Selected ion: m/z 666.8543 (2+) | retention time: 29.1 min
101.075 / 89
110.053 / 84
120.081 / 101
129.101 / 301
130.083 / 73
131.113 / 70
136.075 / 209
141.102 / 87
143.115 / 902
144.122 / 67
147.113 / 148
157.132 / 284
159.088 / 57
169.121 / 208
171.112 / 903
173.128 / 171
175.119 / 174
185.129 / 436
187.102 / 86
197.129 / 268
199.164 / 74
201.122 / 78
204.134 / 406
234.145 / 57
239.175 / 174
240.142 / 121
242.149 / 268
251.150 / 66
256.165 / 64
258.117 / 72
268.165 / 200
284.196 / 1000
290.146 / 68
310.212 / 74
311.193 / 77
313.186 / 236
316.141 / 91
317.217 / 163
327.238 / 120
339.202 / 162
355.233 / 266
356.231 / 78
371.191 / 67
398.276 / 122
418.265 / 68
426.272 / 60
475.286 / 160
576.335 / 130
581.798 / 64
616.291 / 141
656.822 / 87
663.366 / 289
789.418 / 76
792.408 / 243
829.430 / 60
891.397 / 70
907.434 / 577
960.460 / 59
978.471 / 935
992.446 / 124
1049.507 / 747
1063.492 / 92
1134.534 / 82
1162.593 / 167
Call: GILAADESTGTIGK
Posterior probability: 99%
Runners-up: nothing close
Chemical formula: C56H97N15O22; Mass error: +0.6 ppm; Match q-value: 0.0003; Observed mass: 1331.694 Da; Order not fixed by the main ion series: G1-I2
Annotation: b3 (284.20) | y10 (978.47) | b2 (171.11) | a2 (143.12) | y11 (1049.51) | y9 (907.43) | LA internal (185.13) | y2 (204.13) | y1-H2O (129.10) | y7 (663.37) | LA-CO internal (157.13) | b4 (355.23) | y8 (792.41) | y12 (1162.59) | y3 (317.22) | y5 (475.29) | y1 (147.11) | y6 (576.34) | a5 (398.28) | a4 (327.24) | y4 (418.27) | LAAD internal (371.19) | LAA internal (256.17) | y12++ (581.80) | b5 (426.27) | y10-H2O (960.46)

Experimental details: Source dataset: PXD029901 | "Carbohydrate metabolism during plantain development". Organism: Musa AAB Group. The protease used was trypsin. The peptides were measured on Q Exactive.